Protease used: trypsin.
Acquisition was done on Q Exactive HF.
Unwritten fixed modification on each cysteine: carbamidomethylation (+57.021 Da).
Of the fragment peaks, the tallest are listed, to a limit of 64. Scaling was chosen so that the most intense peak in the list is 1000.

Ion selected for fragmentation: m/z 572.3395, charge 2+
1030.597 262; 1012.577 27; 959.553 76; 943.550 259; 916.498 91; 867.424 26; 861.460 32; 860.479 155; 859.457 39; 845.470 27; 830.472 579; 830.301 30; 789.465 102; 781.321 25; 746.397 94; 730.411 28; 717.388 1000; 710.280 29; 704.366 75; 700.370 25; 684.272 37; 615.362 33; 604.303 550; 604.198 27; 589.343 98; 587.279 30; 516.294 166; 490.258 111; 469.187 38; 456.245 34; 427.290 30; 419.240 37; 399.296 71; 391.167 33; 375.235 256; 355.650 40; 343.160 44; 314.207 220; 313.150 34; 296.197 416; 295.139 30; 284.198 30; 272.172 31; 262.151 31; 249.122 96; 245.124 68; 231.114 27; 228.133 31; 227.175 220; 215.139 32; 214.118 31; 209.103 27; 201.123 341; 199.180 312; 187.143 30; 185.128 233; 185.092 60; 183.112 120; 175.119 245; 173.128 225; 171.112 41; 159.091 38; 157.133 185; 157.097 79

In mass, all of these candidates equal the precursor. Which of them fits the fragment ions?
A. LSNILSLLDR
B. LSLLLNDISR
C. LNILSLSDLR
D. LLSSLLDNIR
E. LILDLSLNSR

Best fit: B

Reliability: 0.99
What each peak is: y1 = 175.119, y2 = 262.151, y3 = 375.235, y4 = 490.258, y5 = 604.303, y6 = 717.388, y7 = 830.472, y8 = 943.550, y9 = 1030.597, b2 = 201.123, b3 = 314.207, b4 = 427.290, y2-NH3 = 245.124, y5-NH3 = 587.279, y9-H2O = 1012.577, b2-H2O = 183.112, b3-H2O = 296.197, a2 = 173.128, a4 = 399.296, int. LL-CO = 199.180, int. LL = 227.175, int. LN = 228.133, int. LND = 343.160, int. LLND = 456.245